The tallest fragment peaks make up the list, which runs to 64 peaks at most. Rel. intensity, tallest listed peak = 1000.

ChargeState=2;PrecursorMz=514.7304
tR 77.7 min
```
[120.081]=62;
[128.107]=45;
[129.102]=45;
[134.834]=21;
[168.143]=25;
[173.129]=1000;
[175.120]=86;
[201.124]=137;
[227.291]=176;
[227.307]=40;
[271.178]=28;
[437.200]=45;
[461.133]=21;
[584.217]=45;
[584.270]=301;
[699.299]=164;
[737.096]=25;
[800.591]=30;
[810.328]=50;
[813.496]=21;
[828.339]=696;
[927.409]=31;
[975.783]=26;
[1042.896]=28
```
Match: TVEDFC(+45.99)IR [99%]
Modifications: methylthio (MMTS) blocking on C6; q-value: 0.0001; Protein: Developmentally-regulated G-protein 3 (DRG3, Q9SVA6); Organism: Arabidopsis thaliana; Neutral mass: 1027.446 Da
Explained peaks:
120.081 → immonium F
173.129 → a2
175.120 → y1
201.124 → b2
271.178 → y2-NH3
437.200 → y3
584.270 → y4
699.299 → y5
810.328 → y6-H2O
828.339 → y6
927.409 → y7

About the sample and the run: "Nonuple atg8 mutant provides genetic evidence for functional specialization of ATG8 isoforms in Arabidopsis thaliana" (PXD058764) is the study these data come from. Taxonomy: Arabidopsis thaliana. The sample: strain: Col-0; material: seedlings, 7-day-old; extract: streptavidin pull-down of biotinylated proteins, on-bead trypsin digest. The peptides result from digestion with trypsin. Measured on Orbitrap Exploris 480 (HCD).